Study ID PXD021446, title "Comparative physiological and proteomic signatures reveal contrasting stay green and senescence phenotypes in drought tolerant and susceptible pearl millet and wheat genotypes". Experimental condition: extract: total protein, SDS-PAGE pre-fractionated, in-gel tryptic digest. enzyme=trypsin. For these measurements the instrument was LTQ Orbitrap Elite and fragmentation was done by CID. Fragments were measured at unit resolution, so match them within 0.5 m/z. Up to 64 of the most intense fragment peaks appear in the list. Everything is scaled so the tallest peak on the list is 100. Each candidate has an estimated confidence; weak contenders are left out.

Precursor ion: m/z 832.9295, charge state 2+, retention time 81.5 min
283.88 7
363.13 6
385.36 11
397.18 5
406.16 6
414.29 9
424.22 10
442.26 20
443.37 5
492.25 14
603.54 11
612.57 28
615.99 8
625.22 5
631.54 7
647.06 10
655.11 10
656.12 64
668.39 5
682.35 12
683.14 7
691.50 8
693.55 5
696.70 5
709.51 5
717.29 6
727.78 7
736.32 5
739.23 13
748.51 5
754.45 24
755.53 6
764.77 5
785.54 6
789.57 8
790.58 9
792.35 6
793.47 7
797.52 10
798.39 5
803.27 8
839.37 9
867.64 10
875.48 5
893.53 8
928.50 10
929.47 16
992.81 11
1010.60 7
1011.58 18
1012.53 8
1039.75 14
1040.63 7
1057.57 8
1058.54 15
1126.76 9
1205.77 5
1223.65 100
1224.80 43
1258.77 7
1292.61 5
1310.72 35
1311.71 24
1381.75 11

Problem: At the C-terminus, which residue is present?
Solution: Arginine [R].

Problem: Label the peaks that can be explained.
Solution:
363.13  y3
492.25  y4
754.45  y6
867.64  y7
1011.58  y9
1126.76  y10
1223.65  y11
612.57  y11²⁺
1310.72  y12
656.12  y12²⁺
1381.75  y13
691.50  y13²⁺
442.26  b5
1010.60  b11
1205.77  y11-H2O
603.54  y11-H2O²⁺
1292.61  y12-H2O
647.06  y12-H2O²⁺
682.35  y13-H2O²⁺
424.22  b5-H2O
693.55  b8-H2O
893.53  b10-H2O
414.29  a5
443.37  b5 M+1
755.53  y6 M+1
1012.53  y9 M+1
1224.80  y11 M+1
1311.71  y12 M+1

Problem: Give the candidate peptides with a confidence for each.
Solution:
1) GLLASPDGSIVYETSR (confidence 99%)

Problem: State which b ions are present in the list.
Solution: b5 and b11.